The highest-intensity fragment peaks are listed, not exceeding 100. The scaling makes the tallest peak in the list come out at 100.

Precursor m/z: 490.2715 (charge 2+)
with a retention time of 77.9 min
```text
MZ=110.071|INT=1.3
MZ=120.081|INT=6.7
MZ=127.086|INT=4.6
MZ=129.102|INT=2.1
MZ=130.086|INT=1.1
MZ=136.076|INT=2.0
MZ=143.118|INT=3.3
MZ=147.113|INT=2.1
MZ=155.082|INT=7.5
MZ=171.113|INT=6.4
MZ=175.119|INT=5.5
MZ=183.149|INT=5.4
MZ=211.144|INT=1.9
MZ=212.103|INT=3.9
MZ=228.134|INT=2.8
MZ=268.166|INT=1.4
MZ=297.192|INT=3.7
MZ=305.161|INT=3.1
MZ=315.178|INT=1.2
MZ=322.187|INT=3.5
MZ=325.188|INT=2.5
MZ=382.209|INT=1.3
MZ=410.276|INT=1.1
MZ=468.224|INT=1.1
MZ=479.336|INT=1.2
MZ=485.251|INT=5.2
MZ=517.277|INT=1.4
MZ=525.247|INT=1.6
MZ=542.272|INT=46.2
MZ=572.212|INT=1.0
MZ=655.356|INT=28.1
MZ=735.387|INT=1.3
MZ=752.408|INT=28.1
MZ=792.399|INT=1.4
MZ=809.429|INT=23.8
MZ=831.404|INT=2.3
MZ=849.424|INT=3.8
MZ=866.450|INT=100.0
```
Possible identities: {"IGGPLGYFR": 0.99}
Modifications: none
Molecular formula: C47H70N12O11
Theoretical neutral mass: 978.5287 Da
Backbone bonds with an ion: 8 of 8
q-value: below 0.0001
Order taken from the database: none
Peak assignments: Imm-F 120.081, int GP-CO 127.086, Imm-Y 136.076, a2 143.118, int GP 155.082, b2 171.113, y1 175.119, int PL-CO 183.149, int PL 211.144, int GGP 212.103, b3 228.134, int GPL 268.166, a4 297.192, y2-NH3 305.161, y2 322.187, b4 325.188, y3-NH3 468.224, y3 485.251, y4-NH3 525.247, y4 542.272, y5 655.356, y6-NH3 735.387, y6 752.408, y7-NH3 792.399, y7 809.429, y8-NH3 849.424, y8 866.450

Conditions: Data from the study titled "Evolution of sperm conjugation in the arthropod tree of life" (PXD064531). Conditions of this sample: organism: Cuerna striata; material: spermatostyles (pooled from several males); extract: SDS-PAGE gel slice, in-gel tryptic digest; fraction: gel slice 4. Digested with trypsin. Analysis was carried out on Orbitrap Fusion Lumos.